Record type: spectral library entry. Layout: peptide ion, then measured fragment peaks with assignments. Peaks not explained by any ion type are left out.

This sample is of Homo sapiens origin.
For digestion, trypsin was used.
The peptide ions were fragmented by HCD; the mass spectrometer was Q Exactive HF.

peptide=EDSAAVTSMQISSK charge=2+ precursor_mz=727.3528
(129.102 : 83) y1-H2O
(147.113 : 14) y1
(227.066 : 14) b2-H2O
(230.114 : 24) int SAA
(234.144 : 13) y2
(245.077 : 24) b2
(314.099 : 27) b3-H2O
(321.177 : 34) y3
(329.182 : 15) int QIS
(332.109 : 30) b3
(385.134 : 63) b4-H2O
(434.260 : 31) y4
(456.175 : 21) b5-H2O
(693.356 : 24) y6
(780.391 : 39) y7
(881.441 : 100) y8
(980.512 : 70) y9
(1051.546 : 26) y10
Chance of being right: 0.90